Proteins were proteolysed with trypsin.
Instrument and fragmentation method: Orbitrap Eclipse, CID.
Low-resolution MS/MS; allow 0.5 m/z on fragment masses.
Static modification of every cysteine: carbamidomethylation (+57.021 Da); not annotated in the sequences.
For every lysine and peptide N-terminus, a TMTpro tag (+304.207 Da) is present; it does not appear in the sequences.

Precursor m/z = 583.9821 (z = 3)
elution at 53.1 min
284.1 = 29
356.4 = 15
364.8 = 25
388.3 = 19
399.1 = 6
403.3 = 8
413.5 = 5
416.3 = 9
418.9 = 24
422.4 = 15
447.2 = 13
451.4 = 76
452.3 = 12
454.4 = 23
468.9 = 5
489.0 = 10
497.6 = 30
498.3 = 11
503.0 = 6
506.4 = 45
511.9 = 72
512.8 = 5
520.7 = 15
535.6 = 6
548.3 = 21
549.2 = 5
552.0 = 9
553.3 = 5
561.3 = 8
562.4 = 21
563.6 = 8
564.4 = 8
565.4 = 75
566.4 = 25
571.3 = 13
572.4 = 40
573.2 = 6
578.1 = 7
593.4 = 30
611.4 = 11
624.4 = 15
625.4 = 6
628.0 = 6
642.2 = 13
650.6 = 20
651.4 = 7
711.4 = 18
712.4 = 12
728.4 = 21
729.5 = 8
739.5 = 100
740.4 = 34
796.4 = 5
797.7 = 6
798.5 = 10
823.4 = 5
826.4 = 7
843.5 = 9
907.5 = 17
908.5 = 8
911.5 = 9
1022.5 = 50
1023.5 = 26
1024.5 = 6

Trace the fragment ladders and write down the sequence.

The neutral mass is 1748.924 Da for the 3+ precursor at m/z 583.9821.

y-ion ladder, read starting at the C-terminus, from H2O plus a proton (19.018):
y1 451.4: +432.4 = K(+304.21)
y2 565.4: +114.0 = N
y3 728.4: +163.0 = Y
y4 843.5: +115.1 = D
The last y ion falls 906.4 short of MH+, which corresponds to an unread stretch

b series, read from the N-terminus, beginning at a proton (1.007):
b2 553.3: +552.3 = a mass that would fit F + T, or M(+15.99) + T, after taking off the terminal +304.21
b3 624.4: +71.1 = A
b4 739.5: +115.1 = D
b6 907.5: +168.0 = a mass that would fit A + P
b7 1022.5: +115.0 = D
From the final b ion to the full peptide (MH+, water subtracted): 709.4 = an unread stretch

Result: [gap 552.3]AD[gap 168.0]DYNK, incomplete where a mass is shown.

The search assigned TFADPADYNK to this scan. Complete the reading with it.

[TMTpro]-TF accounts for the 552.3 gap (calc. 552.323).
PA accounts for the 168.0 gap (calc. 168.090).
Total: 1748.923 Da calculated, 1748.924 Da from the precursor.

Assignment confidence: confident
Fragment ions: 364.8: y3²⁺, 418.9: b5²⁺, 422.4: y4²⁺, 451.4: y1, 452.3: y1 13C, 454.4: b6²⁺, 506.4: y6²⁺, 511.9: b7²⁺, 548.3: y2-NH3, 549.2: y2-NH3 13C, 553.3: b2, 565.4: y2, 566.4: y2 13C, 578.1: prec-H2O³⁺, 593.4: b8²⁺, 624.4: b3, 625.4: b3 13C, 650.6: b9²⁺, 711.4: y3-NH3 or a4, 728.4: y3, 729.5: y3 13C, 739.5: b4, 740.4: b4 13C, 826.4: y4-NH3, 843.5: y4, 907.5: b6, 908.5: b6 13C, 1022.5: b7, 1023.5: b7 13C